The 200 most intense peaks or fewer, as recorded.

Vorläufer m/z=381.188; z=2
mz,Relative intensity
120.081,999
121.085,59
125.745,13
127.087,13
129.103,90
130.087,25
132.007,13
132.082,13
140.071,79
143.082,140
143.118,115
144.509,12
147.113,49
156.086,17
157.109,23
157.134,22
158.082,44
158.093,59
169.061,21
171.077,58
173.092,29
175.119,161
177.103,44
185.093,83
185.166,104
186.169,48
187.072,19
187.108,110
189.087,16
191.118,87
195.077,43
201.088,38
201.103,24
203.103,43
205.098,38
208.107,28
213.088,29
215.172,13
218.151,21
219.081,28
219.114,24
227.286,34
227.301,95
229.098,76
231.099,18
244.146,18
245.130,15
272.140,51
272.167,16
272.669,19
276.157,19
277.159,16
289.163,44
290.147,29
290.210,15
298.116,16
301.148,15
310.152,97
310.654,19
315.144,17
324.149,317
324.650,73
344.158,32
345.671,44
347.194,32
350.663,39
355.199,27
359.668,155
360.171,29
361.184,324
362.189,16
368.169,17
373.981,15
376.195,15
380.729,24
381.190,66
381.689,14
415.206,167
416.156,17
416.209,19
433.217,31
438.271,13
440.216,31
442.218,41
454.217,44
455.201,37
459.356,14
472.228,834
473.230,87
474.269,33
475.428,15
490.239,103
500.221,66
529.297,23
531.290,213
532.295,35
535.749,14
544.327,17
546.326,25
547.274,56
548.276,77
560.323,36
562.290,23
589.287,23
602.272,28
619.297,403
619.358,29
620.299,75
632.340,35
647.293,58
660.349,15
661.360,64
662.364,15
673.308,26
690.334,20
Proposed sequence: none found
Observed mass: 760.361 Da

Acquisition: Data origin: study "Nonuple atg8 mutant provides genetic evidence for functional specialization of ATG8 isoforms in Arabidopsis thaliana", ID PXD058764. This sample is of Arabidopsis thaliana origin. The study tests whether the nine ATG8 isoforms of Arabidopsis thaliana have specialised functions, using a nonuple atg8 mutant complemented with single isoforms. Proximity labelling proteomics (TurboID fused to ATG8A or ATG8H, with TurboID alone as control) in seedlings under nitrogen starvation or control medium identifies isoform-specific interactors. Recorded for this sample: strain: Col-0; material: seedlings, 7-day-old; extract: streptavidin pull-down of biotinylated proteins, on-bead trypsin digest. Digested with trypsin. The instrument in this experiment was Orbitrap Exploris 480; ions were fragmented by HCD.